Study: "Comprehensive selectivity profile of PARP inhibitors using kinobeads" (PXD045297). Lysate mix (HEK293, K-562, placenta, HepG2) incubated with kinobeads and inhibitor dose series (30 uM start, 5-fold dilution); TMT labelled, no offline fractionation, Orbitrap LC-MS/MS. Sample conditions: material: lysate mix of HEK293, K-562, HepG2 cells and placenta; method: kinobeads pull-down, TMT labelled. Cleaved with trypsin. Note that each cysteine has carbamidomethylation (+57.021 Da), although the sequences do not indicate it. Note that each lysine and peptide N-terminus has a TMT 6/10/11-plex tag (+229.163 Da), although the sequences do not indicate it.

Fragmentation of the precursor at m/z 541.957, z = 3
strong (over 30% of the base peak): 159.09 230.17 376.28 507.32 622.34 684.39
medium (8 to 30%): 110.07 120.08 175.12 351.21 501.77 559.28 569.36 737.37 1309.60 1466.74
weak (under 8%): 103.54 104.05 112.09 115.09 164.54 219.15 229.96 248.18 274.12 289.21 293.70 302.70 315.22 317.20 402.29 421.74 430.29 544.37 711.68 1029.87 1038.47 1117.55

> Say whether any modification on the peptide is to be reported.
No, nothing to report.

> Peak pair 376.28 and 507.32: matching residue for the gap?
For a gap of 131.04, the match is methionine (M), with residue mass 131.04.

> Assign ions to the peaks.
376.28: y1; 507.32: y2; 622.34: y3; 737.37: y4; 1038.47: y6; 317.20: b1; 430.29: b2; 293.70: b3 2+; 351.21: b4 2+; 501.77: b6 2+; 1117.55: b7; 559.28: b7 2+; 569.36: b3-NH3; 684.39: b4-NH3; 289.21: a1; 402.29: a2; 104.05: imm M; 112.09: imm R-NH3; 159.09: imm W; 230.17: cleaved tag

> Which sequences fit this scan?
1. SIRDWDDMK [99%]

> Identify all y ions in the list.
y1, y2, y3, y4 and y6.